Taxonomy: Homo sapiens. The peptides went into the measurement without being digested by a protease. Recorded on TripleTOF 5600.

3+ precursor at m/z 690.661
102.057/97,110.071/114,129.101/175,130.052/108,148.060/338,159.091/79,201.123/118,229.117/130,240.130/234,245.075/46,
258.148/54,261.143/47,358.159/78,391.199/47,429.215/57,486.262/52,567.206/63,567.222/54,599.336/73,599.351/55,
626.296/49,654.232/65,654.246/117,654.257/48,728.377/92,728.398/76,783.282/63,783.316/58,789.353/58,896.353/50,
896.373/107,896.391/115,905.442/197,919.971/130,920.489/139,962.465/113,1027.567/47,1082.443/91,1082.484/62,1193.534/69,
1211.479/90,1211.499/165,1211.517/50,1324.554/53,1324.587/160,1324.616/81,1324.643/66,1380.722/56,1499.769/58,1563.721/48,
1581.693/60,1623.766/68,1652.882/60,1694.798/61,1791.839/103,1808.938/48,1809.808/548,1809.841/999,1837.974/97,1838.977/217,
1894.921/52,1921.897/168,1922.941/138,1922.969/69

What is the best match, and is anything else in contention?
VEEKIEWLESHQDADIE
P(correct): 99%

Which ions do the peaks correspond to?
b15 at 1809.841, y1 at 148.060, internal EK-18 at 240.130, b15^2 at 905.442, y11-18 at 1324.587, b16 at 1922.941, b2 at 229.117, a2 at 201.123, b15-18^2 at 896.391, imm(H) at 110.071, y1-18 at 130.052, y8-18 at 896.373, b15-18 at 1791.839, imm(E) at 102.057, b6 at 728.377, imm(W) at 159.091, b3 at 358.159, b5 at 599.336, b13 at 1623.766, b14 at 1694.798, internal IEW at 429.215, b11 at 1380.722, internal EK at 258.148, a16 at 1894.921, b4 at 486.262, b8 at 1027.567, y2 at 261.143